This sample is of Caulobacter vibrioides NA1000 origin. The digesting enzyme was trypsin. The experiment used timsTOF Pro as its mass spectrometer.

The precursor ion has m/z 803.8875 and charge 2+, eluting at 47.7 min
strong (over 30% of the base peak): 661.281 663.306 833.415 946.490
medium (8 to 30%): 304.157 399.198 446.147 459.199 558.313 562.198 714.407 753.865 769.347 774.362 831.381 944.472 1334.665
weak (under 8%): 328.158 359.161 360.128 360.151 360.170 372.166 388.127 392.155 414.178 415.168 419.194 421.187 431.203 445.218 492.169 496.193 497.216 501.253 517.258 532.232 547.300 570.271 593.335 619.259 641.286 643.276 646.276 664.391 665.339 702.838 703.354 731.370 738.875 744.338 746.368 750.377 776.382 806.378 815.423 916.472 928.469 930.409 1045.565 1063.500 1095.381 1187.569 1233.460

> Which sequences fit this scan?
* MAAGC(+57.02)AVLGLPFDRE, 0.99

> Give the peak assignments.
{"304.157": "y2", "360.151": "int(PFD)", "419.194": "y3", "643.276": "b7-H2O", "646.276": "y5-NH3", "661.281": "b7", "663.306": "y5", "702.838": "y13(2+)", "746.368": "a8", "774.362": "b8", "776.382": "y6", "831.381": "b9", "833.415": "y7", "916.472": "a10", "944.472": "b10", "946.490": "y8", "1045.565": "y9"}

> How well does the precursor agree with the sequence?
By calculation the m/z is 803.8894, which means an error of -2.4 ppm.

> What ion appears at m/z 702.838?
m/z 702.838 represents y13(2+), namely the last 13 residues (AGCAVLGLPFDRE), charge 2+.

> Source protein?
Probable branched-chain-amino-acid aminotransferase (CCNA_03047, A0A0H3CDT0), residues 41 to 55.

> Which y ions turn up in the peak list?
y2, y3, y5, y6, y7, y8, y9 and y13.